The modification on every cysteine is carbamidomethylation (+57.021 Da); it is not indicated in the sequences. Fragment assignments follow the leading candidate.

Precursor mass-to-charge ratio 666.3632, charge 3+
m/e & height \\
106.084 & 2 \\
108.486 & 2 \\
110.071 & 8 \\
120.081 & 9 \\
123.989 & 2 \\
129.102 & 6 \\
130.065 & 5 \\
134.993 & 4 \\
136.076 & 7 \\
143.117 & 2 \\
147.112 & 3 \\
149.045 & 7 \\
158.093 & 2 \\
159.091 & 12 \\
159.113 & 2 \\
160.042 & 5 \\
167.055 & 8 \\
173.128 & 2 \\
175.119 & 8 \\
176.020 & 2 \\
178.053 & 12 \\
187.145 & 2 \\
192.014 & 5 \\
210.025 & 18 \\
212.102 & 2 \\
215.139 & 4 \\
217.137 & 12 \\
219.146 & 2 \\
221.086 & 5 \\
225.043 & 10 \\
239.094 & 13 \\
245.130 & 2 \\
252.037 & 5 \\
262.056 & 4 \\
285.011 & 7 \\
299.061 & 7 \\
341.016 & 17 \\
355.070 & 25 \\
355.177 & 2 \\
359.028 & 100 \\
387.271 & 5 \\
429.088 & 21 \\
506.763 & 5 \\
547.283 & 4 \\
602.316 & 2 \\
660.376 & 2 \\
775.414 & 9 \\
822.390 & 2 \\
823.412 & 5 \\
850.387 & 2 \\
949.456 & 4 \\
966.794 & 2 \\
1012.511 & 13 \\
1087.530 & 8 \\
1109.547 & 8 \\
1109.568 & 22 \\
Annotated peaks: 110.07 imm H; 158.09 y1-NH3; 159.09 imm W; 175.12 y1; 387.27 y3; 506.76 y9(2+); 775.41 b7; 1012.51 y9; 1109.57 y10
Sequence: LHVAPWALPPNANNDVIR - strong, 90%
Molecular formula: C91H141N27O24
Calculated monoisotopic mass: 1996.0643 Da
Precursor error: +1.7 ppm
Neutral mass: 1996.068 Da
Order taken from the database: L1-A7, P10-D15, V16-I17

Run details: The protease here was trypsin. For these measurements the instrument was Orbitrap Fusion. Where isotope peaks gave a fragment's charge, it was converted to its singly charged m/z.